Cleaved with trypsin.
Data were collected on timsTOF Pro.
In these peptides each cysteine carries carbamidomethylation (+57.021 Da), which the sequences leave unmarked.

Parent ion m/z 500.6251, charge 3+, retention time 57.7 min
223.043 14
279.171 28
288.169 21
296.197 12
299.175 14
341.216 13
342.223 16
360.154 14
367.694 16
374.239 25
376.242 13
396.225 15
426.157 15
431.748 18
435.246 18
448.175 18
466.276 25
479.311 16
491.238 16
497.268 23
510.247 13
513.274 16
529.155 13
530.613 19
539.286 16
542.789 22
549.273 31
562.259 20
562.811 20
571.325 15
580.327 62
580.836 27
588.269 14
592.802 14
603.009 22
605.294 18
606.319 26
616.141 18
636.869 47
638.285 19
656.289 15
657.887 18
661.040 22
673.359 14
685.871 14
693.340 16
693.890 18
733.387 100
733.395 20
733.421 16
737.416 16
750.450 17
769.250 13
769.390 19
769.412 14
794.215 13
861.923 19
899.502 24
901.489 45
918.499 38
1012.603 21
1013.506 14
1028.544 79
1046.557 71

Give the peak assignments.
{"374.239": "y3", "733.387": "y6", "918.499": "y8", "1046.557": "y9", "580.327": "y10²⁺", "636.869": "y11²⁺", "341.216": "b3", "901.489": "y8-NH3", "1028.544": "y9-H2O", "571.325": "y10-H2O²⁺", "750.450": "b7-NH3", "360.154": "int PFD"}

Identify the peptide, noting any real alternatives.
NILIQGKPFDINK
P(correct): 99%
Other possibilities: none in contention

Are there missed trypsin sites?
Zero missed sites.